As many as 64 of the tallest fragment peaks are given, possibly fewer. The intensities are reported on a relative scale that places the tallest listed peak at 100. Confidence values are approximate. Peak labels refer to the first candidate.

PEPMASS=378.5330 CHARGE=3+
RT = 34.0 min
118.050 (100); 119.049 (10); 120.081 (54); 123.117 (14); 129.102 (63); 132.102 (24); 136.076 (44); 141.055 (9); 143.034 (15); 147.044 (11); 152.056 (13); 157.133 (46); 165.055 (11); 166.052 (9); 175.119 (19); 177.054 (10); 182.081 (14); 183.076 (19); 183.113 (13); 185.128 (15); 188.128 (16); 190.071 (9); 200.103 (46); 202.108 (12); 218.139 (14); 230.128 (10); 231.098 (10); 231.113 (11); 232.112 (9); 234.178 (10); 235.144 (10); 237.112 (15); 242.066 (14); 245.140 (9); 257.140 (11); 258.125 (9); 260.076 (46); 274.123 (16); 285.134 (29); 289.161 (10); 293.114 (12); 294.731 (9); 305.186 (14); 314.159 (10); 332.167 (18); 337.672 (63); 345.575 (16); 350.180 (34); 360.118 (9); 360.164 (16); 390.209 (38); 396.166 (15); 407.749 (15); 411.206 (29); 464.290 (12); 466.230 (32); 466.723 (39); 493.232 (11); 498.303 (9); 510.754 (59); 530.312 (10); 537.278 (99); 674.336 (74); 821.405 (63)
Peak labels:
m/z 175.119: y1 +R
m/z 289.161: y2 +N
m/z 390.209: y3 +T
m/z 537.278: y4 +F
m/z 674.336: y5 +H
m/z 337.672: y5++
m/z 821.405: y6 +F
m/z 411.206: y6++
m/z 510.754: y8++ +AQ
m/z 185.128: b2 +LA
m/z 466.230: y7-H2O++
m/z 466.723: y7-NH3++
m/z 157.133: a2
m/z 200.103: int AQ
m/z 257.140: int FH-CO
m/z 285.134: int FH
m/z 120.081: imm F
Matches:
- LAQFHFTNR, very high
PTMs: none
Formula: C52H76N16O13
Intensity explained: 47%
Backbone bonds with an ion: 8 of 8
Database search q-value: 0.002
Source protein: Prostate tumor-overexpressed gene 1 protein (PTOV1, Q86YD1)
Precursor neutral mass: 1132.577 Da
Residues whose order the peaks leave open: none

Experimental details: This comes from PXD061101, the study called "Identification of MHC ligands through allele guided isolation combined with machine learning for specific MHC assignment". The biological material was derived from Homo sapiens. Conditions of this sample: strain: LP-1; material: cell line MHC class I immunopeptides; extract: 35% acetonitrile C18 elution. Data were acquired on peptides that had not been treated with a protease. MS/MS on Q Exactive, fragmentation by HCD.